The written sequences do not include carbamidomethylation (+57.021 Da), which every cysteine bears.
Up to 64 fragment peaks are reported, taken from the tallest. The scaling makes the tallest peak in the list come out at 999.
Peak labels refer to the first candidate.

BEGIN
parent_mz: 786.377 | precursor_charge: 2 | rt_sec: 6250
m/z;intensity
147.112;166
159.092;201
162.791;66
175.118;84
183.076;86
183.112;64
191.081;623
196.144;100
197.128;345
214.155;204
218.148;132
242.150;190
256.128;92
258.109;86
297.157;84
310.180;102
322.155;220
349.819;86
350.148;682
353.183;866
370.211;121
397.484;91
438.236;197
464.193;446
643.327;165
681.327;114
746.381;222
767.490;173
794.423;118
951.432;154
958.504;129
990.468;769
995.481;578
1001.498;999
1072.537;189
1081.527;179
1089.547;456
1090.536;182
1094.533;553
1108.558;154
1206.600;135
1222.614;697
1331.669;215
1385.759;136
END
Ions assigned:
147.112 y1
159.092 W immonium
322.155 a2
350.148 b2
438.236 y3
464.193 b3
681.327 y5
995.481 y8
1090.536 y9-H2O
1108.558 y9
1222.614 y10
Possible sequences:
1) YWNINSINEYQK, 0.99
Mods: none; Monoisotopic mass: 1570.7416 Da; Share of listed intensity explained: 31%; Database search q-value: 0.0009; Measured neutral mass: 1570.739 Da; Order not fixed by the main ion series: Y1-W2, N5-I7, N8-E9, Y10-Q11

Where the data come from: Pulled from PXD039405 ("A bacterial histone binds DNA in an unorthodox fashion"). Sample conditions: organism: Bdellovibrio bacteriovorus; material: cells; extract: whole cell extract; method: Q Exactive, HCD, 120 min gradient. Proteolysis: trypsin. Peptide fragmentation: HCD.